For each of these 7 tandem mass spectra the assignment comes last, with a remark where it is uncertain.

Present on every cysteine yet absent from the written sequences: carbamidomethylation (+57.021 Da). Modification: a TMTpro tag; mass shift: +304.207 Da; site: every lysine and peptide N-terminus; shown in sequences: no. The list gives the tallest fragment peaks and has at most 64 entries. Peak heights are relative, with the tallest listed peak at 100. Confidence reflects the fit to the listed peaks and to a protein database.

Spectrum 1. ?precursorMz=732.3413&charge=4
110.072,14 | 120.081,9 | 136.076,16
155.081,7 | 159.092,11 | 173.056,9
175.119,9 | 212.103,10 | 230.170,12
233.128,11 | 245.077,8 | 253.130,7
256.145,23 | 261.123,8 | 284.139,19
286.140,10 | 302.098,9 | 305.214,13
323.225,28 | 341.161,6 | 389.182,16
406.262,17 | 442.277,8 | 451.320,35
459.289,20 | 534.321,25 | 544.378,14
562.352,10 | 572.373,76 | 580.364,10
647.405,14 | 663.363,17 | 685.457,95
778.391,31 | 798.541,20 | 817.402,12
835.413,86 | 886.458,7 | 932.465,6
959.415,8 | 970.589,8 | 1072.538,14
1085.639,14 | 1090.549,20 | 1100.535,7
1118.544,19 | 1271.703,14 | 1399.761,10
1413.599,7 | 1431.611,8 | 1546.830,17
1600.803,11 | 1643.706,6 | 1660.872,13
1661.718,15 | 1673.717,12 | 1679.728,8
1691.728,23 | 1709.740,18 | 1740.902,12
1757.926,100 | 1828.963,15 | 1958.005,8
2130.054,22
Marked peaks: [(451.320, "y1"), (1709.740, "y11"), (406.262, "b1"), (534.321, "b2"), (663.363, "b3"), (778.391, "b4"), (835.413, "b5"), (932.465, "b6"), (1118.544, "b7"), (1431.611, "y9-H2O"), (1691.728, "y11-H2O"), (817.402, "b5-H2O"), (1100.535, "b7-H2O"), (1090.549, "a7"), (302.098, "EDG internal"), (341.161, "GPW internal"), (389.182, "PYQ internal"), (136.076, "immonium Y"), (159.092, "immonium W"), (305.214, "whole tag")]
Assignment: TQEDGPWVPYQYYSGSCEK plus an aluminium ion in place of three protons (+23.958 Da), site not determined (highly likely, 90%)
Observed mass: 2925.336 Da

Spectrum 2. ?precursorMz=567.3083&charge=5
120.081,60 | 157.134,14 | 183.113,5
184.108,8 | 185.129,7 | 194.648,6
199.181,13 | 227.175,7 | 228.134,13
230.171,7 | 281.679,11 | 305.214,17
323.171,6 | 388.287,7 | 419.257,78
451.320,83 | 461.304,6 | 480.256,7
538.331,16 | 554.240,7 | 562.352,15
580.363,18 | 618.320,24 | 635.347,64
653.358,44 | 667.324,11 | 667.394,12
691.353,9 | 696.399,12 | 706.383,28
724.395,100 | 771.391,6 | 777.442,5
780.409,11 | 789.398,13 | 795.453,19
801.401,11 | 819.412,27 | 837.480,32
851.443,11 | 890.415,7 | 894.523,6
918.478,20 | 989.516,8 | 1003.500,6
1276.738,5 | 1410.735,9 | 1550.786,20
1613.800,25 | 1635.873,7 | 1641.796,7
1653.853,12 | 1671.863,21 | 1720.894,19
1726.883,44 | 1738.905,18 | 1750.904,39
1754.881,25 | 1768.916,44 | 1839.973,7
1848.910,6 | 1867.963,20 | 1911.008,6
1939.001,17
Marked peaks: none
Assignment: unassigned
Observed mass: 2831.505 Da

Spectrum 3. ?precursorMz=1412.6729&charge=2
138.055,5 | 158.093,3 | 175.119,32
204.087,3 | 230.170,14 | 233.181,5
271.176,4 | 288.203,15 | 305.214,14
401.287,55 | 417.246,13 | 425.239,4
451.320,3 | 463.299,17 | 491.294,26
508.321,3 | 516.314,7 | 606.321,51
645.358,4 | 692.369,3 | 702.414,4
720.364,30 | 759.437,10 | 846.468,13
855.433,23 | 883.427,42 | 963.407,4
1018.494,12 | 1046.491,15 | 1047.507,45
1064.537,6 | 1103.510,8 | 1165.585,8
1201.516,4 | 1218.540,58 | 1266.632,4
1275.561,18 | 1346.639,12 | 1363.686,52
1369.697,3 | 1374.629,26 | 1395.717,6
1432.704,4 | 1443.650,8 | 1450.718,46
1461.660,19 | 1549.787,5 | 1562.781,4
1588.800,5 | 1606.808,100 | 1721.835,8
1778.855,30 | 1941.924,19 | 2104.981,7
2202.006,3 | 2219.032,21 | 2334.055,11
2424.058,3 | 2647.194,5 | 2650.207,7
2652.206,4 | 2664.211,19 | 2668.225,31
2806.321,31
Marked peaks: [(175.119, "y1"), (288.203, "y2"), (401.287, "y3"), (516.314, "y4"), (702.414, "y6"), (759.437, "y7"), (846.468, "y8"), (1064.537, "y9"), (1165.585, "y10"), (1266.632, "y11"), (1363.686, "y12"), (1450.718, "y13"), (1549.787, "y14"), (1606.808, "y15"), (1721.835, "y16"), (1778.855, "y17"), (1941.924, "y18"), (2104.981, "y19"), (2219.032, "y20"), (2334.055, "y21"), (491.294, "b1"), (606.321, "b2"), (720.364, "b3"), (883.427, "b4"), (1046.491, "b5"), (1103.510, "b6"), (1218.540, "b7"), (1275.561, "b8"), (1374.629, "b9"), (1461.660, "b10"), (2424.058, "b19"), (2650.207, "b21"), (158.093, "y1-NH3"), (271.176, "y2-NH3"), (1047.507, "y9-NH3"), (1432.704, "y13-H2O"), (1588.800, "y15-H2O"), (2202.006, "y20-NH3"), (1201.516, "b7-NH3"), (1443.650, "b10-H2O"), (463.299, "a1"), (692.369, "a3"), (855.433, "a4"), (1018.494, "a5"), (1346.639, "a9"), (305.214, "whole tag")]
Assignment: WDNYYGDGVSPTTW[+31.9898]SGSVDILR (highly likely, 90%)
Formula: C120[13C]7H183N29[15N]2O42
Share of listed intensity explained: 85%
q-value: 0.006
Observed mass: 2823.331 Da

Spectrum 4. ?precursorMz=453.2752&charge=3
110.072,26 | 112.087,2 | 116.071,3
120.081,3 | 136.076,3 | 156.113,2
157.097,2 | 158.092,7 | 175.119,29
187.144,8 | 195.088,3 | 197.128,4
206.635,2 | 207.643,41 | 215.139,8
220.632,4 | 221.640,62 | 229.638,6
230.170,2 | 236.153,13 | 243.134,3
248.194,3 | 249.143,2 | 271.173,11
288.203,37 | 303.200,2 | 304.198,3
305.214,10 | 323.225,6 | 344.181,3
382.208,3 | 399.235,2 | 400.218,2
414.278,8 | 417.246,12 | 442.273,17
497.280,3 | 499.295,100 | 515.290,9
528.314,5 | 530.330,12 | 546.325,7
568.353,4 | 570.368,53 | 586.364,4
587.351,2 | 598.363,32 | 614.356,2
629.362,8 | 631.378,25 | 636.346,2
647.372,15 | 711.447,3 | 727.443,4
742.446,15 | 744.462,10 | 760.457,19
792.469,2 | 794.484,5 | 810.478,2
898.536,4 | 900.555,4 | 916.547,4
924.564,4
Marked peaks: none
Assignment: unidentified
Observed mass: 1356.804 Da

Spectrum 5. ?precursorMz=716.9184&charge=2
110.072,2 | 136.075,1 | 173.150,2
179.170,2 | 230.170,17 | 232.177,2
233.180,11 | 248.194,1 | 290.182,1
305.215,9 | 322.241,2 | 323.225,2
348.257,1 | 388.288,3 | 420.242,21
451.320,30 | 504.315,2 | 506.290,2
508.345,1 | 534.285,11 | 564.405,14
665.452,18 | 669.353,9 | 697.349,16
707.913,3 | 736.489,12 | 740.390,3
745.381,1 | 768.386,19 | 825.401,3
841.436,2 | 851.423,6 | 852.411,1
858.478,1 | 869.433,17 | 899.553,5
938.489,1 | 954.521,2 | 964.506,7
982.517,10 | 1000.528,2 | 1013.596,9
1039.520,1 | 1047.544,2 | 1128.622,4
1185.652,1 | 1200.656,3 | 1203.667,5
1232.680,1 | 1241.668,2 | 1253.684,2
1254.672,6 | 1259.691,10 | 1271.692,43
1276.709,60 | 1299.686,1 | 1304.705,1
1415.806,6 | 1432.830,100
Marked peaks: [(451.320, "y1"), (564.405, "y2"), (665.452, "y3"), (736.489, "y4"), (899.553, "y5"), (1013.596, "y6"), (420.242, "b1"), (534.285, "b2"), (697.349, "b3"), (768.386, "b4"), (869.433, "b5"), (982.517, "b6"), (851.423, "b5-H2O"), (852.411, "b5-NH3"), (964.506, "b6-H2O"), (506.290, "a2"), (669.353, "a3"), (740.390, "a4"), (841.436, "a5"), (954.521, "a6"), (707.913, "p-H2O²⁺"), (1432.830, "p"), (136.075, "immonium Y"), (305.215, "whole tag")]
Assignment: N[+0.9840]NYATLK (almost certain, 99%)
Formula: C52[13C]14H107N11[15N]4O19
Share of listed intensity explained: 62%
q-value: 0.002
Observed mass: 1431.822 Da

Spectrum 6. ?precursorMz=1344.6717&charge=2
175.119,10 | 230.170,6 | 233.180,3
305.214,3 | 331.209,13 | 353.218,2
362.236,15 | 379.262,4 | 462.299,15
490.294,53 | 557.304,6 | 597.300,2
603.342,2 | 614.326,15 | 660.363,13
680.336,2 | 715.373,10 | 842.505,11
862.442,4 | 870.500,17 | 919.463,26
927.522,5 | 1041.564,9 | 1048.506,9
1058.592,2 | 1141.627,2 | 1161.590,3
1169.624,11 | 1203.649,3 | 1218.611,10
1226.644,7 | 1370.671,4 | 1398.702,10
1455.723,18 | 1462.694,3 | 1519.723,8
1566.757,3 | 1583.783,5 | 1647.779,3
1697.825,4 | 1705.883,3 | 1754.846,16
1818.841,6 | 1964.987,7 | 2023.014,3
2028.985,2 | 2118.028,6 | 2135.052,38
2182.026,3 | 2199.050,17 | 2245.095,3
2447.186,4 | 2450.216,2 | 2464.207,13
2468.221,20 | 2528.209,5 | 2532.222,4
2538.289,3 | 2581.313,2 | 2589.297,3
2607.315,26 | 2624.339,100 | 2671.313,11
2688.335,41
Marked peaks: [(175.119, "y1"), (331.209, "y3"), (557.304, "y5"), (614.326, "y6"), (715.373, "y7"), (862.442, "y8"), (919.463, "y9"), (1048.506, "y10"), (1161.590, "y11"), (1218.611, "y12"), (1462.694, "y14"), (1519.723, "y15"), (1647.779, "y16"), (1818.841, "y18"), (2028.985, "y20"), (2199.050, "y22"), (362.236, "b1"), (490.294, "b2"), (603.342, "b3"), (660.363, "b4"), (870.500, "b6"), (927.522, "b7"), (1041.564, "b8"), (1169.624, "b9"), (1226.644, "b10"), (597.300, "y6-NH3"), (1398.702, "y14-CH4SO"), (1455.723, "y15-CH4SO"), (1583.783, "y16-CH4SO"), (1697.825, "y17-CH4SO"), (1754.846, "y18-CH4SO"), (1964.987, "y20-CH4SO"), (2135.052, "y22-CH4SO"), (2182.026, "y22-NH3"), (1705.883, "b15-CH4SO"), (2450.216, "b23-CH4SO"), (462.299, "a2"), (842.505, "a6"), (1141.627, "a9"), (2688.335, "p"), (305.214, "whole tag")]
Assignment: GQP[+15.9949]GPIGNQGPM[+15.9949]GLEGFTGPEGVR (more likely than not, 65%); else GQP[+15.9949]GPIGNQGP[+15.9949]MGLEGFTGPEGVR (less likely, 5%)
Too few site-determining ions to place the modification firmly.
Observed mass: 2687.329 Da

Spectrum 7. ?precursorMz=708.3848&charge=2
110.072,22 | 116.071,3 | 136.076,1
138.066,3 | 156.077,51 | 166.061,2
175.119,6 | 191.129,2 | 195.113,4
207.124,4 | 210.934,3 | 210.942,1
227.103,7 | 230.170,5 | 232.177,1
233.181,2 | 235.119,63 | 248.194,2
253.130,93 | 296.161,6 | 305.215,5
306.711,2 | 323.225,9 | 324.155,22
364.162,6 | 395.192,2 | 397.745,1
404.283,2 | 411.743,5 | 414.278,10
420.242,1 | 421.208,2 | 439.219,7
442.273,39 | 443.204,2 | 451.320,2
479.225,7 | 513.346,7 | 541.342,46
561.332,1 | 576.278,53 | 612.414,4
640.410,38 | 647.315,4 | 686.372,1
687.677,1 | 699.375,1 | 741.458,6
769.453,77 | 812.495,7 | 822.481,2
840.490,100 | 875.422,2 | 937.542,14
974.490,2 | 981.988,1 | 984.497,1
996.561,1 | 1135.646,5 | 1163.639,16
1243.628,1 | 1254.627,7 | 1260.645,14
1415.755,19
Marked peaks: [(156.077, "y1"), (253.130, "y2"), (479.225, "y4"), (576.278, "y5"), (647.315, "y6"), (875.422, "y8"), (974.490, "y9"), (442.273, "b1"), (541.342, "b2"), (640.410, "b3"), (769.453, "b4"), (840.490, "b5"), (937.542, "b6"), (1163.639, "b8"), (138.066, "y1-H2O"), (235.119, "y2-H2O"), (364.162, "y3-H2O"), (822.481, "b5-H2O"), (411.743, "b5-H2O²⁺"), (414.278, "a1"), (513.346, "a2"), (612.414, "a3"), (741.458, "a4"), (812.495, "a5"), (1135.646, "a8"), (699.375, "p-H2O²⁺"), (1415.755, "p"), (195.113, "PP internal"), (227.103, "PE internal"), (324.155, "PPE internal"), (395.192, "EAPP internal"), (421.208, "PPEP internal"), (110.072, "immonium H"), (305.215, "whole tag")]
Assignment: HVVEAPPEPH (almost certain, 99%)
Formula: C58[13C]7H99N15[15N]2O18
Share of listed intensity explained: 89%
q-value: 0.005
Observed mass: 1414.755 Da

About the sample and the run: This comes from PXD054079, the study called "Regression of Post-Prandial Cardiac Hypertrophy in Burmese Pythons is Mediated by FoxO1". The sample was obtained from Python bivittatus. Digested with trypsin. The instrument in this experiment was Q Exactive HF-X. The peak lists were processed by MaxQuant, which moves fragments of known charge to their 1+ m/z.